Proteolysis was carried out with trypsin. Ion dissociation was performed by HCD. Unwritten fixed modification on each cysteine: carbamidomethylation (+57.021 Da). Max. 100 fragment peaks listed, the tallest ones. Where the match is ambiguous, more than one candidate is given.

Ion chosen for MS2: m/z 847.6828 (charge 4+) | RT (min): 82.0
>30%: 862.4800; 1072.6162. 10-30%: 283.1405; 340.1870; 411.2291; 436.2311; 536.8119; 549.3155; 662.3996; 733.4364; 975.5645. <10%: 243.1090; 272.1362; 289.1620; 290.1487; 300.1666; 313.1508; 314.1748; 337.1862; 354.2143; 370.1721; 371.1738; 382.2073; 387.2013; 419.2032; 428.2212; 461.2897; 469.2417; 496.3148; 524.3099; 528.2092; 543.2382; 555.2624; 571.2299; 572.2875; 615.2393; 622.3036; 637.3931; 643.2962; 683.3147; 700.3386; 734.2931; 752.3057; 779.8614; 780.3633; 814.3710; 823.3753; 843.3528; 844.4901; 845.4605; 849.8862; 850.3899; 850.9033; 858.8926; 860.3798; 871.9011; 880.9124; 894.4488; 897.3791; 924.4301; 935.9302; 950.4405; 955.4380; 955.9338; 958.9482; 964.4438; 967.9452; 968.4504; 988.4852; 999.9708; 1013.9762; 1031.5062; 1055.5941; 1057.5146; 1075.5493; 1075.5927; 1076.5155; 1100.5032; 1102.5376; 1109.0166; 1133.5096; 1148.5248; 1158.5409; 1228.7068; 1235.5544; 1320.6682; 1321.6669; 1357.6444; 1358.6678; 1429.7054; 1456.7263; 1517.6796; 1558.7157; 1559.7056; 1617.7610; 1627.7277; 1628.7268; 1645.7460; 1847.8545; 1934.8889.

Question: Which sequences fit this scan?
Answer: FAAPANQCPIIHPDWESPQGVPIEAIIFGGR (confidence 99%)

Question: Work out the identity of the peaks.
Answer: 289.1620 y(3), 436.2311 y(4), 549.3155 y(5), 662.3996 y(6), 733.4364 y(7), 862.4800 y(8), 975.5645 y(9), 1072.6162 y(10), 536.8119 y(10) 2+, 1228.7068 y(12), 290.1487 b(3), 387.2013 b(4), 572.2875 b(6), 700.3386 b(7), 860.3798 b(8), 1847.8545 b(16), 924.4301 b(16) 2+, 1934.8889 b(17), 967.9452 b(17) 2+, 1109.0166 b(20) 2+, 1158.5409 b(21) 2+, 419.2032 y(4)-NH3, 845.4605 y(8)-NH3, 1055.5941 y(10)-NH3, 1456.7263 y(26)-H2O 2+, 272.1362 b(3)-H2O, 555.2624 b(6)-NH3, 683.3147 b(7)-NH3, 843.3528 b(8)-NH3, 850.9033 b(15)-H2O 2+, 958.9482 b(17)-H2O 2+, 1100.5032 b(20)-NH3 2+, 243.1090 internal-NQ, 283.1405 internal-PAN, 313.1508 internal-SPQ, 340.1870 internal-PIE, 370.1721 internal-SPQG, 371.1738 internal-CPI, 382.2073 internal-PQGV, 461.2897 internal-PIIH, 524.3099 internal-PIEAI, 528.2092 internal-PDWE, 571.2299 internal-PANQC, 615.2393 internal-PDWES, 637.3931 internal-PIEAII, 968.4504 b(17) 2+ M+1